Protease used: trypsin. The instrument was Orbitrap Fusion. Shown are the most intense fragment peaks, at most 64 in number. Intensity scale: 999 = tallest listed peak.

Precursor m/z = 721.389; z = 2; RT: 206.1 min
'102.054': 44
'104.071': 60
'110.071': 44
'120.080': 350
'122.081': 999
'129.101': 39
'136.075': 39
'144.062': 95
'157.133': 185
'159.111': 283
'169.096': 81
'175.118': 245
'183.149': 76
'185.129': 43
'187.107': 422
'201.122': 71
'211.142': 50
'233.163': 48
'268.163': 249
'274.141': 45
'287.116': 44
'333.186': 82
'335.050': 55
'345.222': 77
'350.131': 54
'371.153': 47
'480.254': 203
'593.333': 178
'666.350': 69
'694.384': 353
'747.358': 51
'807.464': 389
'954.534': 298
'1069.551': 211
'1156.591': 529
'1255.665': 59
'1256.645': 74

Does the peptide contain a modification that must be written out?
No modifications to list.

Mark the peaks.
y1 +R 175.118, y3 +SA 333.186, y4 +F 480.254, y5 +L 593.333, y6 +T 694.384, y7 +L 807.464, y8 +F 954.534, y9 +D 1069.551, y10 +S 1156.591, y11 +V 1255.665, b2 +VS 187.107, b2-H2O 169.096, b3-H2O 268.163, a2 159.111, SVS internal 274.141, SDF internal 350.131, imm(F) 120.080

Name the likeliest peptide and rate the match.
VSVSDFLTLFSAR [near certain, 99%]

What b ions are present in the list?
b2.

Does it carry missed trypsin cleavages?
None were missed.

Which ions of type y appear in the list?
y1, y3, y4, y5, y6, y7, y8, y9, y10 and y11.

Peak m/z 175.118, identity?
The peak at m/z 175.118 is assigned to y1, which represents the last residue (R), charge 1+.